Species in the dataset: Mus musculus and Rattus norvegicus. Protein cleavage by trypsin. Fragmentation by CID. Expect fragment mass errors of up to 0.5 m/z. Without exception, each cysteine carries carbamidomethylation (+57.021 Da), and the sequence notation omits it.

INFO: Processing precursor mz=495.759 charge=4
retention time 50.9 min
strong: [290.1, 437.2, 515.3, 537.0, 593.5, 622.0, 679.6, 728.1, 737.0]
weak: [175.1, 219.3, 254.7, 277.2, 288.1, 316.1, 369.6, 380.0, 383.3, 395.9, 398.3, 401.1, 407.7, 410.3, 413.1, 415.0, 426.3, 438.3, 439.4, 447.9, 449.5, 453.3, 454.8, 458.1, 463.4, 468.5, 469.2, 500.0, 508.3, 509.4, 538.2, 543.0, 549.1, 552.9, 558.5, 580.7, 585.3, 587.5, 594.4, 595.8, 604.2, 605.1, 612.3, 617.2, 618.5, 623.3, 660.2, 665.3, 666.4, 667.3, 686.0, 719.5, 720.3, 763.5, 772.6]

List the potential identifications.
1. KYLESVRPVLGDDAFDR (99%)

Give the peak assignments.
175.1 (y1), 290.1 (y2), 437.2 (y3), 508.3 (y4), 623.3 (y5), 454.8 (y8 2+), 537.0 (b9 2+), 593.5 (b10 2+), 679.6 (b12 2+), 737.0 (b13 2+), 772.6 (b14 2+), 515.3 (b14 3+), 728.1 (b13-H2O 2+), 763.5 (b14-H2O 2+), 622.0 (b11 2+ or y11-H2O 2+), 438.3 (y3 M+1)

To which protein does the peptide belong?
Palmitoyl thioesterase CPT1C (Cpt1c, Q8BGD5, Mus musculus), residues 185 to 201.

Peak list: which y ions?
y1, y2, y3, y4, y5 and y8.

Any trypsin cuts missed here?
Missed cleavages: 1; C-terminal to K1.

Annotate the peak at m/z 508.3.
m/z 508.3 is assigned as y4, that is, the last 4 residues (AFDR), charge 1+.